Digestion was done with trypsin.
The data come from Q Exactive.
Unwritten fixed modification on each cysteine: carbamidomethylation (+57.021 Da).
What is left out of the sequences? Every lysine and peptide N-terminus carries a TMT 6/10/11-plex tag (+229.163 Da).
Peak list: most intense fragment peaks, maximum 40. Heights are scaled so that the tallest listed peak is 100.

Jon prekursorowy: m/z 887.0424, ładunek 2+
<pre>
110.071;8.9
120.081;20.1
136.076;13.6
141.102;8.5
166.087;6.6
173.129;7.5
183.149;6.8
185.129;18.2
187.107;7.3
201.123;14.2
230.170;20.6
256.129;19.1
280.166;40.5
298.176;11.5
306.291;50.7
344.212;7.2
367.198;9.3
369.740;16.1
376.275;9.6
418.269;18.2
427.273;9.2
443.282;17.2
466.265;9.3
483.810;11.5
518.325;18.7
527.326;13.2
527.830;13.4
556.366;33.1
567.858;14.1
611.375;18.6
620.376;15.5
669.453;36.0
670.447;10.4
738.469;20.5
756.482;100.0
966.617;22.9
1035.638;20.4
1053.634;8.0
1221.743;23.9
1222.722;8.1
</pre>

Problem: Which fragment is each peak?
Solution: 120.081 [F immonium]; 166.087 [y1]; 173.129 [internal LS-CO]; 185.129 [internal IA]; 187.107 [internal SV]; 201.123 [internal LS]; 230.170 [tag ion]; 280.166 [internal LSP-H2O]; 298.176 [internal LSP]; 344.212 [b1]; 443.282 [b2]; 556.366 [b3]; 669.453 [b4]; 738.469 [b5-H2O]; 756.482 [b5]; 966.617 [b7]; 1035.638 [b8-H2O]; 1221.743 [b10-H2O]; 1222.722 [b10-NH3]

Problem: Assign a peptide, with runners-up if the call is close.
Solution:
* NVILSPLSVSIALAF: 99%